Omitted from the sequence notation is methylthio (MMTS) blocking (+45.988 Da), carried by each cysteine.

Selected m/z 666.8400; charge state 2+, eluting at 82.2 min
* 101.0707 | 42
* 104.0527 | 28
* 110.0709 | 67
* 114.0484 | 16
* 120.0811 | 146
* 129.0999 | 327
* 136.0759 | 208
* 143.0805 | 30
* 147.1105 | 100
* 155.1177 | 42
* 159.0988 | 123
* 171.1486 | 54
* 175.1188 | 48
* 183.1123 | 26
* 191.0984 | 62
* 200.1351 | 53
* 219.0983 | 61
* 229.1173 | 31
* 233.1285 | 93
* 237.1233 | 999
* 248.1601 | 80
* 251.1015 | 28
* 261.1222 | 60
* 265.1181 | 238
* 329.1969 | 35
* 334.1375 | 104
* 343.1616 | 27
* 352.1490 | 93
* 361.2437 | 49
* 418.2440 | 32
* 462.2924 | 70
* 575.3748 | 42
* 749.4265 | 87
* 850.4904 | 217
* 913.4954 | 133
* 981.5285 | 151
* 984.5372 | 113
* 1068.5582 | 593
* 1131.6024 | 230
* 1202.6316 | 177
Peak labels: 147.1105 y1 +K, 248.1601 y2 +T, 361.2437 y3 +L, 462.2924 y4 +T, 575.3748 y5 +L, 850.4904 y8 +SST, 981.5285 y9 +M, 1068.5582 y10 +S, 265.1181 b2 +TY, 352.1490 b3 +S, 334.1375 b3-H2O, 237.1233 a2, 251.1015 internal YS, 104.0527 imm. M, 136.0759 imm. Y
Plausible peptides:
1) TYSMSSTLTLTK (high, 99%)
Calculated monoisotopic mass: 1331.6643 Da
Explained intensity: 59%
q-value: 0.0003
Specificity: one end was not made by the enzyme
Stretches of unproven order: T1-Y2, S5-T7

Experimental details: Cleavage enzyme: trypsin. Note that the instrument was LTQ Orbitrap Elite.